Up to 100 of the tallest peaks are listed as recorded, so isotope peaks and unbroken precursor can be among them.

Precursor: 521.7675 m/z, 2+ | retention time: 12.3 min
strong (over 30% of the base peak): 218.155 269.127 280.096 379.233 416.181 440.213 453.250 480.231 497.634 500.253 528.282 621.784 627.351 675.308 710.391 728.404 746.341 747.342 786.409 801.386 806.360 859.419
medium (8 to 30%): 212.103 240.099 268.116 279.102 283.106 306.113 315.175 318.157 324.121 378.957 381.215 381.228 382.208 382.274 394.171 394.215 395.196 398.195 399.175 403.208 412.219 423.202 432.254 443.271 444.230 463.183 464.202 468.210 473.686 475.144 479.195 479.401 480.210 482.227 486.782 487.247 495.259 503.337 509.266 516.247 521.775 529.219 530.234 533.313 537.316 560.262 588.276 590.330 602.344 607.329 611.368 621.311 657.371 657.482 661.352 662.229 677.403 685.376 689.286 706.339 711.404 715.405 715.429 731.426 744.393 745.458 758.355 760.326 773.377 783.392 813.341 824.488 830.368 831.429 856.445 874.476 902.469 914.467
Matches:
1. (cam)-EQTVFYAK: 30%
2. E(cam)QTVFYAK: 5%
3. something else: 65%
The peaks do not settle the modification site.
Neutral mass: 1041.520 Da
Fragment assignments, assuming the first:
| m/z | ion |
|---|---|
| 218.155 | y(2) |
| 381.215 | y(3) |
| 528.282 | y(4) |
| 627.351 | y(5) |
| 728.404 | y(6) |
| 856.445 | y(7) |
| 416.181 | b(3) |
| 710.391 | y(6)-H2O |

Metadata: Protein cleavage by trypsin. Mass spectrometer used: timsTOF Pro.